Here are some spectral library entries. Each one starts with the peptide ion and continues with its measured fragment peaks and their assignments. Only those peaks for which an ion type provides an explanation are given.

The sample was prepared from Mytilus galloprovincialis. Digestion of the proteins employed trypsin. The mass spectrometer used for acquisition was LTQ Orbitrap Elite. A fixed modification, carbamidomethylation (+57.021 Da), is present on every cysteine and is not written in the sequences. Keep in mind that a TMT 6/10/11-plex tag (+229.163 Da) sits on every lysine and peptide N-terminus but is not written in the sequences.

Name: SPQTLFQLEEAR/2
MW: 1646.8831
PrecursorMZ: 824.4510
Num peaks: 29
101.070 5 imm Q
102.055 6 imm E
120.080 30 imm F
158.092 11 y1-NH3
175.119 24 y1
230.170 100 whole tag
246.156 29 y2
289.207 37 a1
309.156 8 int. PQT-H2O
317.202 32 b1
327.166 19 int. PQT
375.198 11 y3
389.218 7 int. LFQ
440.249 8 int. PQTL
504.238 7 y4
542.313 13 b3
587.317 5 int. PQTLF
617.323 7 y5
643.360 30 b4
728.356 6 y6-NH3
745.382 6 y6
756.444 25 b5
892.451 19 y7
903.512 16 b6
1005.540 14 y8
1031.572 16 b7
1106.580 18 y9
1234.633 8 y10
1331.691 49 y11
Certainty: 99%

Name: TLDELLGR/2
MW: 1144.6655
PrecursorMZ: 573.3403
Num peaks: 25
102.055 7 imm E
112.087 9 imm R-NH3
158.092 23 y1-NH3
175.119 48 y1
215.114 22 y2-NH3
230.170 53 whole tag
232.140 10 y2
303.223 13 a1
328.198 13 y3-NH3
331.218 20 b1
345.223 10 y3
358.161 32 int. LDE
444.302 11 b2
458.308 24 y4
471.245 6 int. LDEL
559.329 76 b3
569.341 4 y5-H2O
587.351 57 y5
660.376 25 a4
688.371 100 b4
702.378 16 y6
773.462 21 a5
801.458 35 b5
815.460 14 y7
914.538 6 b6
Certainty: 99%

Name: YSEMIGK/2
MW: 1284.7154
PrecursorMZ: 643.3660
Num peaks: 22
136.076 7 imm Y
217.082 7 int. SE
230.170 100 whole tag
348.122 3 int. SEM
365.239 18 a1
376.275 14 y1
393.234 20 b1
433.297 35 y2
452.269 4 a2
480.264 13 b2
546.381 14 y3
581.314 15 a3
591.298 3 b3-H2O
609.308 50 b3
677.421 8 y4
712.355 14 a4
740.348 40 b4
806.466 7 y5
825.434 6 a5
853.430 11 b5
893.496 13 y6
910.449 3 b6
Certainty: 99%